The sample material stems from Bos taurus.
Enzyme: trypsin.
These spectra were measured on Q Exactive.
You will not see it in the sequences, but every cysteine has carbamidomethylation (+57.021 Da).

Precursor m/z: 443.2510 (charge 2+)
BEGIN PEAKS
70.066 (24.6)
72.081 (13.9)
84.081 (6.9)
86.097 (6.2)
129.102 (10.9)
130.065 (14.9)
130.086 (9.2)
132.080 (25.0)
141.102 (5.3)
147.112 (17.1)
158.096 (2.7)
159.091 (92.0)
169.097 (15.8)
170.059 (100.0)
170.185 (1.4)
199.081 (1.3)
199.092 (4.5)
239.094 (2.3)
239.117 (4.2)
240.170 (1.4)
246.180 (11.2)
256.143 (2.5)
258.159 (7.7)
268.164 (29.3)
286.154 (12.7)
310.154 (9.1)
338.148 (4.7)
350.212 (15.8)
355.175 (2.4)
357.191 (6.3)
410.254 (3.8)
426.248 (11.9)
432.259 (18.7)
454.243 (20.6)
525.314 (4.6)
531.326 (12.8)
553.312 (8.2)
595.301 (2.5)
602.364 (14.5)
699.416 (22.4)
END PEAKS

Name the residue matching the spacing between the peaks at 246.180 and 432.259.
They sit 186.079 apart, and that matches tryptophan (W) (residue mass 186.079).

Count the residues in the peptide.
7 residues long.

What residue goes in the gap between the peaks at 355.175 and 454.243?
The gap amounts to 99.068; the matching residue is valine (V) at residue mass 99.068.

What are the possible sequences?
  WPAVWVK (near certain)

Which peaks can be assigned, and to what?
70.066 [immonium P]; 72.081 [immonium V]; 84.081 [immonium K-NH3]; 129.102 [y1-H2O]; 130.086 [y1-NH3]; 141.102 [PA-CO internal]; 147.112 [y1]; 159.091 [immonium W]; 169.097 [PA internal]; 246.180 [y2]; 256.143 [a2]; 258.159 [VW-CO internal]; 268.164 [PAV internal]; 286.154 [VW internal]; 350.212 [y6++]; 355.175 [b3]; 357.191 [AVW internal]; 426.248 [a4]; 432.259 [y3]; 454.243 [b4]; 531.326 [y4]; 553.312 [PAVWV internal]; 602.364 [y5]; 699.416 [y6]

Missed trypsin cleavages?
Zero.

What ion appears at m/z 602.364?
The m/z 602.364 peak is y5, meaning the last 5 residues (AVWVK), charge 1+.